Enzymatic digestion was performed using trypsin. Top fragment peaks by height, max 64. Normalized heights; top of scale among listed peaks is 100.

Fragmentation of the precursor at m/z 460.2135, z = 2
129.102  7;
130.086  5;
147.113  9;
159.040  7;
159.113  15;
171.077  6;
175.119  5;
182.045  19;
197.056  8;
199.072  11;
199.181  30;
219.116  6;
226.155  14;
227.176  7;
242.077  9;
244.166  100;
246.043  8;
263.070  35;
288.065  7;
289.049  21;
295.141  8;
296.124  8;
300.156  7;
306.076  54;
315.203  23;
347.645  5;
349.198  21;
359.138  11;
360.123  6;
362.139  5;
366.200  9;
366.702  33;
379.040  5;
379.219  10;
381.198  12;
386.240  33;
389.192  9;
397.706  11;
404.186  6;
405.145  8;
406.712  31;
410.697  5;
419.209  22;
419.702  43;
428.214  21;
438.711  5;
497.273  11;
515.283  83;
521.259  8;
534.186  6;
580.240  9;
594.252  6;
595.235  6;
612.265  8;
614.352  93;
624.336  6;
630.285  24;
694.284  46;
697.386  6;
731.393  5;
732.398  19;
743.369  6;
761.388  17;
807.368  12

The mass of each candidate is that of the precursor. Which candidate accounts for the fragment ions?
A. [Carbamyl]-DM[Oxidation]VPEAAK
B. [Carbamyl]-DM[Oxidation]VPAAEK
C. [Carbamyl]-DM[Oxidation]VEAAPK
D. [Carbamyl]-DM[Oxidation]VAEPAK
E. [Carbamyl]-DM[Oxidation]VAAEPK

Chosen: C ([Carbamyl]-DM[Oxidation]VEAAPK). Count of matched b and y ions: 8 for A, 8 for B, 12 for C, 9 for D and 9 for E.

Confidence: highly likely
Peak identities: {"147.113": "y1", "244.166": "y2", "315.203": "y3", "386.240": "y4", "515.283": "y5", "614.352": "y6", "761.388": "y7", "381.198": "y7^2", "159.040": "b1", "306.076": "b2", "405.145": "b3", "534.186": "b4", "129.102": "y1-18", "130.086": "y1-17", "226.155": "y2-18", "497.273": "y5-18", "697.386": "y7-64", "743.369": "y7-18", "349.198": "y7-64^2", "242.077": "b2-64", "288.065": "b2-18", "612.265": "b6-64", "428.214": "prec-64^2", "300.156": "internal-VEA"}